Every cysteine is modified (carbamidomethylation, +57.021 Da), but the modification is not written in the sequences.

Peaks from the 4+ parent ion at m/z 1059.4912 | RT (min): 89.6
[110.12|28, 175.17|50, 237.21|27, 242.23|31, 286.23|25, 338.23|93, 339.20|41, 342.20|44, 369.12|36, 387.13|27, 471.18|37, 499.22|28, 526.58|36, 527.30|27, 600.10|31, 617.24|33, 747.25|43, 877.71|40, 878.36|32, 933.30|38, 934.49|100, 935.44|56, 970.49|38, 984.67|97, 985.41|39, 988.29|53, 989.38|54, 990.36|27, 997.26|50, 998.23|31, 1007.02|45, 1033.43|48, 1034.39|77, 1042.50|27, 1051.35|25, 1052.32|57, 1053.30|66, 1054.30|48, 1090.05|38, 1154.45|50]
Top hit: GFHEEPQVLHYDADDGGVVLQPGMTFTIEPM[Oxidation]LNAGDYR (prob. 0.90)
Modified residues: oxidation on M31 | Chemical formula: C187H276N48O61S2 | Monoisotopic mass: 4233.9412 Da | Error: -1.3 ppm | Residues whose order the peaks leave open: G1-H3, E5-D15, P22-D36
Identified fragments:
ion	m/z
y1	175.17
y2	338.23
b3	342.20
b4	471.18
b15(2+)	877.71
b17(2+)	934.49
b19(2+)	1033.43
b20(2+)	1090.05
b21(2+)	1154.45
immonium H	110.12

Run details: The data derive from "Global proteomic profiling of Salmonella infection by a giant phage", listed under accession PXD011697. Sample species: Salmonella phage SPN3US. Protease: trypsin. Data were collected on Orbitrap Fusion Lumos. Expect fragment mass errors of up to 0.5 m/z.